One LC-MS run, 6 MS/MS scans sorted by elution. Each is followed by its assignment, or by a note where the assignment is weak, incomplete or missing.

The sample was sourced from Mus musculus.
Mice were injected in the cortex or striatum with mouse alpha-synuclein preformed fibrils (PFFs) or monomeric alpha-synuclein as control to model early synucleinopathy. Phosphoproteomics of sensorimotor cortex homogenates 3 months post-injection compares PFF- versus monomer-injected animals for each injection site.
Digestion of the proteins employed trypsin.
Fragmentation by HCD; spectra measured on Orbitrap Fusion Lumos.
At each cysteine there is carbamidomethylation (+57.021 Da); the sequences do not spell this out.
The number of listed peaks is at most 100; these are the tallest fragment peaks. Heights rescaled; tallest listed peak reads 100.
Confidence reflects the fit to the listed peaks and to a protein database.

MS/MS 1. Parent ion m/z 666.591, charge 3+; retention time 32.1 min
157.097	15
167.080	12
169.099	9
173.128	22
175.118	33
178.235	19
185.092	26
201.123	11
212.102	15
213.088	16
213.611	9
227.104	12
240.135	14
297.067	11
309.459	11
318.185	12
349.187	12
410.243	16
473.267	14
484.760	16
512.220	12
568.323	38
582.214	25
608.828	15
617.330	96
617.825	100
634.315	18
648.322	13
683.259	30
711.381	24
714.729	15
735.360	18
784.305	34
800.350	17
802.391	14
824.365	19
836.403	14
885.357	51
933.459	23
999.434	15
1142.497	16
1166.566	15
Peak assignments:
- 175.12: y1
- 582.21: y4
- 683.26: y5
- 784.31: y6
- 885.36: y7
- 1142.50: y10
- 167.08: b2-H3PO4
Shortlist:
* S(ph)PSLS(ph)SHSGLTTTCCSR: 20%
* SPS(ph)LS(ph)SHSGLTTTCCSR: 15%
* S(ph)PS(ph)LSSHSGLTTTCCSR: 15%
* SPSLS(ph)S(ph)HSGLTTTCCSR: 10%
These differ only in where the modification sits.

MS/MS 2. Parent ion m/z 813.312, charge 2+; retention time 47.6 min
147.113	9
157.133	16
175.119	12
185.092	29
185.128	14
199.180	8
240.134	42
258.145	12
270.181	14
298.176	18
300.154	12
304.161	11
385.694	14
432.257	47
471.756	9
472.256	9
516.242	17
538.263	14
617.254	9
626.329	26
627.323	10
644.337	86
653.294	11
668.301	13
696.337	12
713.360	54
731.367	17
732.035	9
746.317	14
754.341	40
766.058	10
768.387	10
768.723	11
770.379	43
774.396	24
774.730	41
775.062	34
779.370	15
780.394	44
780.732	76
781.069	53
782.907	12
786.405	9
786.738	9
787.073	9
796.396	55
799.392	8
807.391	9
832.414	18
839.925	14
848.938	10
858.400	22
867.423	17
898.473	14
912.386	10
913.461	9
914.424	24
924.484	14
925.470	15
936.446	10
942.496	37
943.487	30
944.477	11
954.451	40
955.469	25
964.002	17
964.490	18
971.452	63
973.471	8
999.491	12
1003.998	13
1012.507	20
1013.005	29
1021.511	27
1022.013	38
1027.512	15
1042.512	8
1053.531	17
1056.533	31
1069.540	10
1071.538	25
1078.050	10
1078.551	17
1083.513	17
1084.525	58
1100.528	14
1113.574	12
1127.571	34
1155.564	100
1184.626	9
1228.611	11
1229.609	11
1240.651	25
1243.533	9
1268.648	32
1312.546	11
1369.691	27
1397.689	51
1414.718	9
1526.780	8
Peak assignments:
- 175.12: y1
- 538.26: y4
- 653.29: y5
- 754.34: y6
- 867.42: y7
- 954.45: y8
- 1083.51: y9
- 1243.53: y10
- 936.45: y8-H2O
- 1312.55: y11-H2O
Shortlist:
* QS(ph)SCESITDEFSR: 50%
* QSS(ph)CESITDEFSR: 40%
These differ only in where the modification sits.

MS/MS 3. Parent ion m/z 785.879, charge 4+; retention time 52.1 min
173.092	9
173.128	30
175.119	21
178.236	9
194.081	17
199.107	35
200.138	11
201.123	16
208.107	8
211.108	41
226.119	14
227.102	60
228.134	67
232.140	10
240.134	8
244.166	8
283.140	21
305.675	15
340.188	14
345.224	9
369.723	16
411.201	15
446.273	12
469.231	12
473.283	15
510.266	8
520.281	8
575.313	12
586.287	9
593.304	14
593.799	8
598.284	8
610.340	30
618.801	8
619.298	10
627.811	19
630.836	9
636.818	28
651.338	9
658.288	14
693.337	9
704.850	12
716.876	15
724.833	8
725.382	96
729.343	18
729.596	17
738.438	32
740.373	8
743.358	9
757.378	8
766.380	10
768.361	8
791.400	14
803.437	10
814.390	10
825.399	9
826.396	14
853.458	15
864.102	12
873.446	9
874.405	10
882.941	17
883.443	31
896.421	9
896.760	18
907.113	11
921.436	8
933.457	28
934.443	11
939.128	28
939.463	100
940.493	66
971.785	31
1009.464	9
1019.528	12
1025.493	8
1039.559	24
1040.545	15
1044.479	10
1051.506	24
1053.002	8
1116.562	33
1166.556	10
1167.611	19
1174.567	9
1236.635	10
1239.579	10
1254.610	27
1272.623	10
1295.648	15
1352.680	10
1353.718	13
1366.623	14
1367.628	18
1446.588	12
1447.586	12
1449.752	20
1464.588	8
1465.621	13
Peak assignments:
- 175.12: y1
- 232.14: y2
- 345.22: y3
- 473.28: y4
- 610.34: y5
- 305.68: y5^2+
- 738.44: y6
- 369.72: y6^2+
- 853.46: y7
- 940.49: y8
- 1039.56: y9
- 520.28: y9^2+
- 1167.61: y10
- 1352.68: y12
- 1449.75: y13
- 725.38: y13^2+
- 882.94: y16^2+
- 1044.48: y18^2+
- 896.42: y23^3+
- 971.79: y25^3+
- 228.13: b2
- 825.40: b7
- 593.30: y5-NH3
- 575.31: y10-H2O^2+
- 716.88: y13-NH3^2+
- 1053.00: y19-H3PO4^2+
- 211.11: b2-NH3
- 874.41: b16-H3PO4^2+
- 200.14: a2
- 283.14: int PGQ
- 340.19: int PEI
- 469.23: int PEIE
- 510.27: int PGQQV
- 883.44: y16^2+ 13C
- 896.76: y23^3+ 13C
Shortlist:
* VQPEIEELDRS(ph)PSMPGQQVSDKHQLGR: 95%

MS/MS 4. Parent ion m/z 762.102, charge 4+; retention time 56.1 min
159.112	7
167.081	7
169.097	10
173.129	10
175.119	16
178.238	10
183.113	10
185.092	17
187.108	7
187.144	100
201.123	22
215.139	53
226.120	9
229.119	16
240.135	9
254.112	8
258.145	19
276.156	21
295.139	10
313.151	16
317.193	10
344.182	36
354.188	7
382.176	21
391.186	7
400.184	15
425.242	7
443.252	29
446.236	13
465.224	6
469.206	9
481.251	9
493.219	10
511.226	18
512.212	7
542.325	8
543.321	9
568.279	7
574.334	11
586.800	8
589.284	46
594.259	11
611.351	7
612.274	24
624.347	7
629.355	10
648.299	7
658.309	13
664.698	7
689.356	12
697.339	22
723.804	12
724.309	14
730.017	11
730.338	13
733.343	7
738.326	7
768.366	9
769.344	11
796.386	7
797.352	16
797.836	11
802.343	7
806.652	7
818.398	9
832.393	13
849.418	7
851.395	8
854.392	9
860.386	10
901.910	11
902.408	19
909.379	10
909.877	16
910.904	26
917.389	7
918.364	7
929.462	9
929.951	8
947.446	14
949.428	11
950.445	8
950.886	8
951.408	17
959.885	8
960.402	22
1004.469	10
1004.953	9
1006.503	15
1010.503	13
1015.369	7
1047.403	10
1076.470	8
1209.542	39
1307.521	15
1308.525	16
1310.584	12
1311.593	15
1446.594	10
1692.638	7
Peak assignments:
- 276.16: y2
- 391.19: y3
- 589.28: y5
- 1047.40: y8
- 1307.52: y10
- 909.38: y16^2+
- 959.89: y17^2+
- 215.14: b2
- 344.18: b3
- 443.25: b4
- 542.33: b5
- 629.36: b6
- 258.15: y2-H2O
- 658.31: y6-H3PO4
- 949.43: y8-H3PO4
- 1209.54: y10-H3PO4
- 1310.58: y11-H3PO4
- 860.39: y16-H3PO4^2+
- 910.90: y17-H3PO4^2+
- 950.89: y17-H2O^2+
- 425.24: b4-H2O
- 1010.50: b10-H2O
- 187.14: a2
- 295.14: int PSQ-H2O
- 313.15: int PSQ
- 400.18: int SPSQ
- 909.88: y16^2+ 13C
- 1308.53: y10 13C
- 1311.59: y11-H3PO4 13C
Shortlist:
* TLEVVSPSQSVTGSAGHTPYYQS(ph)PTDEK: 99%

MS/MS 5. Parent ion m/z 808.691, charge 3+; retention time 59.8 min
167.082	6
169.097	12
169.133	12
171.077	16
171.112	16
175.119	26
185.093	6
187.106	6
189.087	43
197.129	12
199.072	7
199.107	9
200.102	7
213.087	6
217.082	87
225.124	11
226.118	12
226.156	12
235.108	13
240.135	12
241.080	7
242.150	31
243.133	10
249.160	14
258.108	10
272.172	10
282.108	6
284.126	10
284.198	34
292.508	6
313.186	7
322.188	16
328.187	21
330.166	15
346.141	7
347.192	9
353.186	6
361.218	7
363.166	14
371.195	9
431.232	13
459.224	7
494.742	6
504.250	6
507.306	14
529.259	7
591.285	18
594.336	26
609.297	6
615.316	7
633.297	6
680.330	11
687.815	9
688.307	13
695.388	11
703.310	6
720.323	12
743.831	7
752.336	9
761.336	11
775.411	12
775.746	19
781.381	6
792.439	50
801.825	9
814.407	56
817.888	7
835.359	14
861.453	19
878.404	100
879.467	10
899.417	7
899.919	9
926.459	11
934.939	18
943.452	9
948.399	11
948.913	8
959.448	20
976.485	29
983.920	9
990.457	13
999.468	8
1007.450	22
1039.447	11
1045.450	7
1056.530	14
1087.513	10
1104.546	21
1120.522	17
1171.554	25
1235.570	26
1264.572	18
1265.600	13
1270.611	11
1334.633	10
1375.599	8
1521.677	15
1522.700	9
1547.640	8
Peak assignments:
- 175.12: y1
- 322.19: y2
- 507.31: y4
- 594.34: y5
- 695.39: y6
- 792.44: y7
- 959.45: y8
- 948.40: y15^2+
- 983.92: y16^2+
- 217.08: b2
- 330.17: b3
- 529.26: b5
- 775.41: y7-NH3
- 861.45: y8-H3PO4
- 431.23: y8-H3PO4^2+
- 976.49: y9-H3PO4
- 1104.55: y10-H3PO4
- 1264.57: y11-H3PO4
- 1521.68: y13-H3PO4
- 761.34: y13-H3PO4^2+
- 801.83: y13-NH3^2+
- 817.89: y14-H3PO4^2+
- 899.42: y15-H3PO4^2+
- 934.94: y16-H3PO4^2+
- 1039.45: y17-NH3^2+
- 199.07: b2-H2O
- 189.09: a2
- 313.19: int LQA
- 363.17: int QAY
- 371.20: int ELQ
- 899.92: y15-H3PO4^2+ 13C
Shortlist:
* SELQAYIEQCQDS(ph)PTSGKFR: 99%
Probable second peptide in the scan: AVLVDLEPGTM(ox)DSVR/2 at m/z 809.41, with b2 171.11, b3 284.20, y3 361.22, y8 878.40, y9 1007.45, y12 1334.63

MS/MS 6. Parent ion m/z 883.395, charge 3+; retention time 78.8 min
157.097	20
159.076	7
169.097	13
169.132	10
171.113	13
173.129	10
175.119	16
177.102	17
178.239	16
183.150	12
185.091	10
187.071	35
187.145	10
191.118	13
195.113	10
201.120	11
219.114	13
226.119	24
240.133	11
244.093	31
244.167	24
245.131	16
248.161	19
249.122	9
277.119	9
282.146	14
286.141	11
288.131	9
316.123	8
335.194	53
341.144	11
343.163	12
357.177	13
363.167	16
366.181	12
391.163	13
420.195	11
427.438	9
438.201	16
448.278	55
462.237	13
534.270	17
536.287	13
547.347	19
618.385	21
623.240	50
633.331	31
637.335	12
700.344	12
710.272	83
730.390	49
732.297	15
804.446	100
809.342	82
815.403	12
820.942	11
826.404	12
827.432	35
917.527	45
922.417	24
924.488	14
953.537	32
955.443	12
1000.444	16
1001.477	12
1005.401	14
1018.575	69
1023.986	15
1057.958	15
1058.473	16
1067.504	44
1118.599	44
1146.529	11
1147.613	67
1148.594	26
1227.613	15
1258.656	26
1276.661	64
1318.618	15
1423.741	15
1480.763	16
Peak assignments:
- 175.12: y1
- 623.24: y5
- 710.27: y6
- 809.34: y7
- 922.42: y8
- 732.30: y13^2+
- 1057.96: y20^2+
- 219.11: b2
- 366.18: b3
- 534.27: b5
- 815.40: b8
- 191.12: a2
Shortlist:
* AFFPAPPSSSPVSGES(ph)TIVSGACCR: 45%
* AFFPAPPSSS(ph)PVSGESTIVSGACCR: 20%
* AFFPAPPSSSPVS(ph)GESTIVSGACCR: 10%
* AFFPAPPSSSPVSGEST(ph)IVSGACCR: 10%
These differ only in where the modification sits.
Probable second peptide in the scan: VGEGFEETLGEAVISTK/2 at m/z 883.45, with b2 157.10, y2 248.16, b3 286.14, y3 335.19, b4 343.16, y4 448.28, y5 547.35, y6 618.39, y8 804.45, y9 917.53, y10 1018.58, y12 1276.66, b13 1318.62, y13 1423.74, y14 1480.76